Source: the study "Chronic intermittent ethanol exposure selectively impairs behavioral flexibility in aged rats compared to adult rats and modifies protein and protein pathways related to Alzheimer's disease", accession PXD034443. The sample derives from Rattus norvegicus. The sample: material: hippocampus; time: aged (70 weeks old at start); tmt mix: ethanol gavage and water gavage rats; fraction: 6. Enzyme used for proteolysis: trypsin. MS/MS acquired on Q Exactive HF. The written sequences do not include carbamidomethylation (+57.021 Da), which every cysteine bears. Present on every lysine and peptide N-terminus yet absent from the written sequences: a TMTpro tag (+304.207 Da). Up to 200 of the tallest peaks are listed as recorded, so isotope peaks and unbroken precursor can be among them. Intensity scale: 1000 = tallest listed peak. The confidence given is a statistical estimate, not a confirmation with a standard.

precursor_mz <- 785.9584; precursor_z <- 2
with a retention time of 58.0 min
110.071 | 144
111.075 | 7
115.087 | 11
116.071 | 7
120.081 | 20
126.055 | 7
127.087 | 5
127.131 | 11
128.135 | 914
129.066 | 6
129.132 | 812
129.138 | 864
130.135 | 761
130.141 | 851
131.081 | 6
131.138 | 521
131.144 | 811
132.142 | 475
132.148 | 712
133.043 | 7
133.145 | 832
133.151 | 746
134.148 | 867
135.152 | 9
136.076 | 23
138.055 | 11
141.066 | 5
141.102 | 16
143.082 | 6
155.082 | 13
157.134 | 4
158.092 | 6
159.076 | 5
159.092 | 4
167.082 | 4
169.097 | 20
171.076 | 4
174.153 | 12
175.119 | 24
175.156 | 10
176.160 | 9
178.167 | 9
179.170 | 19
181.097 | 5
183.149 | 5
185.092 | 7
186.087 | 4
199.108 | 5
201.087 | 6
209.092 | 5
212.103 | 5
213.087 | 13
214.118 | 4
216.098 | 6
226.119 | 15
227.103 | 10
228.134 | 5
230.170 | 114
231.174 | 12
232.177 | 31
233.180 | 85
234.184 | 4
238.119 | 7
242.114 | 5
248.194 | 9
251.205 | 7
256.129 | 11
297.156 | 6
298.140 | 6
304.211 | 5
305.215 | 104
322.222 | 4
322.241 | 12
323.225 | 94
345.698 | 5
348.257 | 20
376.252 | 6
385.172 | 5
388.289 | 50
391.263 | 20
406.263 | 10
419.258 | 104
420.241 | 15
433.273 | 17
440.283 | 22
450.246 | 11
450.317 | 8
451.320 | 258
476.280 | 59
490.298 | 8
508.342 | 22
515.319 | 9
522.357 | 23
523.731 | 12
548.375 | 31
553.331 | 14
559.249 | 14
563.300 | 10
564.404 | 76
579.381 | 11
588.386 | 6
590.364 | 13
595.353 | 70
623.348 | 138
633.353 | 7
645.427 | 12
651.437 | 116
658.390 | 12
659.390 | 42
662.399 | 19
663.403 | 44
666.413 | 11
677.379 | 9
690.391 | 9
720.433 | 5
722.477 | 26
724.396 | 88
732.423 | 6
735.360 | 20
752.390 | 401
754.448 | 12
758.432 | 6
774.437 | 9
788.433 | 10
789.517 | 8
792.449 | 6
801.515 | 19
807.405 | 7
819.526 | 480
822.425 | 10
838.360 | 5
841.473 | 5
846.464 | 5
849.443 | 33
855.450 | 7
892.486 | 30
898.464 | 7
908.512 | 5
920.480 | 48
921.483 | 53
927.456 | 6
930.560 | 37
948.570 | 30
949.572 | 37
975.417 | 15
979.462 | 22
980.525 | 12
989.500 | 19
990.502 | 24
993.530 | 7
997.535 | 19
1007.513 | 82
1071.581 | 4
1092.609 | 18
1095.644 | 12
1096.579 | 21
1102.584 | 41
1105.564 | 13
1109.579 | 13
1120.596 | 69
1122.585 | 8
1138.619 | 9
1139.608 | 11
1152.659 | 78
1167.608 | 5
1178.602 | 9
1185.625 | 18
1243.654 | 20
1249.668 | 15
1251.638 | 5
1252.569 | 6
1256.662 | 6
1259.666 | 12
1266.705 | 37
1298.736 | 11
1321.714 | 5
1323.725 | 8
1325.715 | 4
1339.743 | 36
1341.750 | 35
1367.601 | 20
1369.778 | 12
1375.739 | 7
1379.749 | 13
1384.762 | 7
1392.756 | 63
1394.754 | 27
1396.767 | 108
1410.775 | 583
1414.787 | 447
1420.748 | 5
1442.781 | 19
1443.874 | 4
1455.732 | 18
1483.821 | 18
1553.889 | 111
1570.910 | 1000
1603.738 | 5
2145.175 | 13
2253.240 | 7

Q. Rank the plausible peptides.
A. NGFEPASLK
Match confidence: almost certain, 99%

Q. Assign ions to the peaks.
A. 120.081 Imm-F | 127.131 reporter ion | 128.135 reporter ion | 129.132 reporter ion | 129.138 reporter ion | 130.135 reporter ion | 130.141 reporter ion | 131.138 reporter ion | 131.144 reporter ion | 132.142 reporter ion | 132.148 reporter ion | 133.145 reporter ion | 133.151 reporter ion | 134.148 reporter ion | 135.152 reporter ion | 238.119 internal PAS-H2O | 256.129 internal PAS | 298.140 internal EPA | 305.215 cleaved tag | 385.172 internal EPAS | 391.263 a(1) | 419.258 b(1) | 451.320 y(1) | 476.280 b(2) | 564.404 y(2) | 595.353 a(3) | 623.348 b(3) | 651.437 y(3) | 722.477 y(4) | 724.396 a(4) | 735.360 b(4)-NH3 | 752.390 b(4) | 801.515 y(5)-H2O | 819.526 y(5) | 849.443 b(5) | 892.486 a(6) | 920.480 b(6) | 921.483 b(6) 13C | 930.560 y(6)-H2O | 948.570 y(6) | 989.500 b(7)-H2O | 1007.513 b(7) | 1095.644 y(7) | 1102.584 b(8)-H2O | 1120.596 b(8) | 1152.659 y(8) | 1570.910 parent

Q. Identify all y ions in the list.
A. y1, y2, y3, y4, y5, y6, y7 and y8.

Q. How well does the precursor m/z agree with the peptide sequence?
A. The m/z should be 785.9579 in theory, so the error is +0.7 ppm.